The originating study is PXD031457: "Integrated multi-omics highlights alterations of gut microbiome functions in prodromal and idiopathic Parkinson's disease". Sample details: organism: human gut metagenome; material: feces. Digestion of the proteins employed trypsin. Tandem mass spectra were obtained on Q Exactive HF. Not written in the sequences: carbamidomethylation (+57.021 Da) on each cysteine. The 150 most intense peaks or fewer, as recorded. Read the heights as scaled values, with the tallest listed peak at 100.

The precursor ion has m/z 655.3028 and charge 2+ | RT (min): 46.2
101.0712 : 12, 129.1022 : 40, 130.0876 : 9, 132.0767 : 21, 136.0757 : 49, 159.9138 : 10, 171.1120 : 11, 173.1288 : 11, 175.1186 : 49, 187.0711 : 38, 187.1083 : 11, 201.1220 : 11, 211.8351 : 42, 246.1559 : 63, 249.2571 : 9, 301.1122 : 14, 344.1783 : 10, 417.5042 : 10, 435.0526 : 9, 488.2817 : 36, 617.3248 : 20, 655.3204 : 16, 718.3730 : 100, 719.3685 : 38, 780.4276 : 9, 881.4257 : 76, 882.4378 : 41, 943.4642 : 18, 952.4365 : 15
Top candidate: ADNQYTELEAR (confident)
Mass error: -2.7 ppm
Share of listed intensity explained: 49%
Bonds covered: 7 of 10
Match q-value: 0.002
Precursor neutral mass: 1308.591 Da
Residues the ladder does not order: A1-D2, Q4-Y5, L8-E9
Explained peaks:
175.1186  y1 +R
246.1559  y2 +A
488.2817  y4 +LE
617.3248  y5 +E
718.3730  y6 +T
187.0711  b2 +AD
301.1122  b3 +N
344.1783  int. TEL
101.0712  immonium Q
136.0757  immonium Y